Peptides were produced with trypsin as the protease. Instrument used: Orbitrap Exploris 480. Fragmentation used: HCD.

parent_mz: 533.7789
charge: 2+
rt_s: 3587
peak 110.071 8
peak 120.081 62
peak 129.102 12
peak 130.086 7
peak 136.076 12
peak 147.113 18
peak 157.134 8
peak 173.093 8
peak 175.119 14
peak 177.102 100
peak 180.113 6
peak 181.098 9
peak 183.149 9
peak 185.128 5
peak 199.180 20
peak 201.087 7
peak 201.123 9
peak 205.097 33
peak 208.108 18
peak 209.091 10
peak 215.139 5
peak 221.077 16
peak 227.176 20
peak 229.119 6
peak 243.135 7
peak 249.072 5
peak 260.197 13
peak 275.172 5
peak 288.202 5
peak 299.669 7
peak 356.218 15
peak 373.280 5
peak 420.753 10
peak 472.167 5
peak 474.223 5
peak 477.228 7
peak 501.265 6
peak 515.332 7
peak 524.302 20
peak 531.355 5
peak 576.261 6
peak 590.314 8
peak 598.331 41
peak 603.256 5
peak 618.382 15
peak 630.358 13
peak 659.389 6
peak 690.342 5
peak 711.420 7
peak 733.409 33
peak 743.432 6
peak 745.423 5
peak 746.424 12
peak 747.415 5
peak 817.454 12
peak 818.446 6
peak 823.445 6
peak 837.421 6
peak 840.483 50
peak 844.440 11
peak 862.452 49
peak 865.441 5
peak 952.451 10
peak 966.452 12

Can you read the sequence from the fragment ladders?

At charge 2+, a precursor m/z of 533.7789 gives a neutral mass of 1065.543 Da.

y ladder (C-terminus first), start = water + proton (19.018):
y1 147.113: +128.095 = K
y2 260.197: +113.084 = L/I
y3 373.280: +113.083 = L/I
y5 531.355: +158.075 = possibly A + S, or G + T
y6 618.382: +87.027 = S
y7 733.409: +115.027 = D
y8 862.452: +129.043 = E
Difference between MH+ and the last y ion: 204.10 = possibly F + G

Sequence with mass gaps: [204.10 Da]EDS[158.075 Da]LLK. L stands for leucine or isoleucine, which have the same mass.

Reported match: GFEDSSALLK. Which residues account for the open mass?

- GF: calculated 204.090, observed 204.10
- SA: calculated 158.069, observed 158.075
Calculated mass 1065.534 Da; observed 1065.543 Da.

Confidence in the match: very high
Peak labels:
* 120.081 = immonium F
* 129.102 = y1-H2O
* 130.086 = y1-NH3
* 147.113 = y1
* 177.102 = a2
* 205.097 = b2
* 260.197 = y2
* 373.280 = y3
* 531.355 = y5
* 618.382 = y6
* 733.409 = y7
* 844.440 = y8-H2O
* 862.452 = y8